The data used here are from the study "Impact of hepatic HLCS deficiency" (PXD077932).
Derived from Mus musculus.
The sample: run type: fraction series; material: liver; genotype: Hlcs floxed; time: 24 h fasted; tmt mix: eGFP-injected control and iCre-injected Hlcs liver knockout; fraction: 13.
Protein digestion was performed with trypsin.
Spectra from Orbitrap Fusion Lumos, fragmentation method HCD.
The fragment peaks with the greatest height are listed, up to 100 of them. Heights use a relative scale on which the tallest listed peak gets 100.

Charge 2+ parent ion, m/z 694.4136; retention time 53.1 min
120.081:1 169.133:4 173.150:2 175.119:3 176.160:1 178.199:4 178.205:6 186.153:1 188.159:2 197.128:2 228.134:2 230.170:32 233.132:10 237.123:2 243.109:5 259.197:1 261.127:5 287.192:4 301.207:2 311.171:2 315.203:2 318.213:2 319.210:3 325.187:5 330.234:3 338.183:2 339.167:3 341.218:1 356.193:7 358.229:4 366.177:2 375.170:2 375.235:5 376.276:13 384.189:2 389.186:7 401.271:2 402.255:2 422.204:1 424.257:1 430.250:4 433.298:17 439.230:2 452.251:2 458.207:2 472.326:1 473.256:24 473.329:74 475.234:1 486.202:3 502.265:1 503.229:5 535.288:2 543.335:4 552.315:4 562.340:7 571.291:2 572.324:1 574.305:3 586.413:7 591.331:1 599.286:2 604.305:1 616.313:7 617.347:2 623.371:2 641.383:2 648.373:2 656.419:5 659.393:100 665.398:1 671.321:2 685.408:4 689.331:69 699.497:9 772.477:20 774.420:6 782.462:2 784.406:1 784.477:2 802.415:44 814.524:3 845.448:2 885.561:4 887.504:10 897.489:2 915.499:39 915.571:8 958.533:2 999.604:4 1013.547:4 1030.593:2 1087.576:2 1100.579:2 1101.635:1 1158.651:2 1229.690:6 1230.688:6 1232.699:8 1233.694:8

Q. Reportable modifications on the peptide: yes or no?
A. Yes, the following: a TMT 6/10/11-plex tag on the N-terminus and a TMT 6/10/11-plex tag on K9.

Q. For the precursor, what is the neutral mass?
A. Neutral mass = 2 × (m/z − 1.00728) = 1386.813 Da.

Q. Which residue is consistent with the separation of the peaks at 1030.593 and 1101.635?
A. The residue mass of alanine (A) is 71.037, which matches the gap of 71.042.

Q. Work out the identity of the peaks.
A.
m/z 376.276: y1
m/z 473.329: y2
m/z 586.413: y3
m/z 699.497: y4
m/z 814.524: y5
m/z 915.571: y6
m/z 1030.593: y7
m/z 1101.635: y8
m/z 287.192: b1
m/z 358.229: b2
m/z 473.256: b3
m/z 574.305: b4
m/z 689.331: b5
m/z 802.415: b6
m/z 915.499: b7
m/z 671.321: b5-H2O
m/z 784.406: b6-H2O
m/z 897.489: b7-H2O
m/z 259.197: a1
m/z 330.234: a2
m/z 774.420: a6
m/z 887.504: a7
m/z 685.408: parent-H2O 2+
m/z 230.170: cleaved tag

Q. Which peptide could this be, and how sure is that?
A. [+229.1629]-GADTDLLPK[+229.1629]
Probability correct: 99%
Probably mixed in: [+229.1629]-AELLQGGDSLR, 2+, precursor 694.39. Ions: y1 175.119, y3 375.235, b2 430.250, b3 543.335, y6 604.305, b4 656.419, b5 784.477, y8 845.448, y9 958.533, b8 1013.547, y10 1087.576, b9 1100.579